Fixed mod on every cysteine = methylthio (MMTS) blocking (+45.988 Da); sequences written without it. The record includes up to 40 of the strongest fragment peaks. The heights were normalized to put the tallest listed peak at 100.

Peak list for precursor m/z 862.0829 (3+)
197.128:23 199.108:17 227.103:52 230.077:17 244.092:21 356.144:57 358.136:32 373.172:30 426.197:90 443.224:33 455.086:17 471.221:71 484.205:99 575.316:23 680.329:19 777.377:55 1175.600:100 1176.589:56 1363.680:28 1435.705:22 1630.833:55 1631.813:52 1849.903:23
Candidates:
1) AGDNIPEEQPVASTPTTVSDGENKK (highly likely, 90%)
Modifications: none
Molecular formula: C107H174N30O44
Calculated monoisotopic mass: 2583.2300 Da
Cleavages seen: 8 of 24
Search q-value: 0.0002
Protein: Thioredoxin-related transmembrane protein 2 (TMX2, Q9Y320)
Taxon: Homo sapiens
Observed mass: 2583.227 Da
Order not shown by the fragments: A1-D3, P6-Q9, P10-A12, S13-T14, P15-V18, S19-D20, G21-K25
Matched peaks:
ion	m/z
y5	575.32
y7	777.38
y11	1175.60
y13	1363.68
y16	1630.83
b3	244.09
b4	358.14
b5	471.22
a5	443.22
internal-PEE	356.14
internal-PEEQ	484.21
internal-PEEQPV	680.33

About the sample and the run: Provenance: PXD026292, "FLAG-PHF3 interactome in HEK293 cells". Sample: Homo sapiens. The study identifies PHF3 as a reader of the phosphorylated RNA polymerase II C-terminal domain and a regulator of transcription and mRNA stability. This dataset maps the PHF3 interactome: FLAG-tagged PHF3 was transiently expressed in HEK293T cells and immunoprecipitated with anti-FLAG beads, with empty-vector immunoprecipitations as controls, across several independent experiments. Sample details: strain: HEK293T; material: cells (anti-FLAG immunoprecipitate); time: 48 h after transfection; extract: glycine eluate, trypsin digest. enzyme=trypsin. Fragmentation: HCD; instrument: Q Exactive.